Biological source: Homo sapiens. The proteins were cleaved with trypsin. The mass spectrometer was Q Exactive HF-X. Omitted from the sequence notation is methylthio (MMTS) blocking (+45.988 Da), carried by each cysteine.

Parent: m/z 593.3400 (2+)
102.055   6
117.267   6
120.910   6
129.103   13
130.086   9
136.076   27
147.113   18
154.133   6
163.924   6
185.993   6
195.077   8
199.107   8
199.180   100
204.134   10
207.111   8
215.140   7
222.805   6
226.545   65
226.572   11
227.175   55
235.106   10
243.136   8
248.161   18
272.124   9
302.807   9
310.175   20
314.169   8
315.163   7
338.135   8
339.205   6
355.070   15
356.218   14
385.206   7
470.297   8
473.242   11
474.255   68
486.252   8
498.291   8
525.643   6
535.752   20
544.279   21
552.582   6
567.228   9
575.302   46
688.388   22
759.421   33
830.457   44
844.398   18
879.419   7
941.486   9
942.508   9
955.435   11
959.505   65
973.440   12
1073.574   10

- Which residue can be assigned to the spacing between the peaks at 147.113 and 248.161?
  The step is 101.048; threonine (T) has residue mass 101.048 and matches it.

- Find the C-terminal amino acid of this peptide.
  Lysine, K.

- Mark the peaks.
  y1 +K 147.113
y2 +T 248.161
y4 +PE 474.255
y5 +T 575.302
y6 +I 688.388
y7 +A 759.421
y8 +A 830.457
y9 +E 959.505
b2 +LL 227.175
b3 +E 356.218
b5 +AA 498.291
y1-H2O 129.103
y1-NH3 130.086
y9-H2O 941.486
a2 199.180
a5 470.297
internal-TP 199.107
internal-IT 215.140
internal-EAA 272.124
internal-LEA 314.169
internal-LEAA 385.206
Imm-E 102.055

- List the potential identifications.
  LLEAAITPETK - near certain, 99%

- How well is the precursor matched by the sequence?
  The calculated m/z comes out at 593.3399, for an error of +0.2 ppm.

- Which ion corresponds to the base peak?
  Identity of m/z 199.180: a2 - the first 2 residues (LL), charge 1+, minus CO.

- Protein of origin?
  Cystathionine gamma-lyase (CTH, P32929), residues 142 to 152.

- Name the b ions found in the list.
  b2, b3 and b5.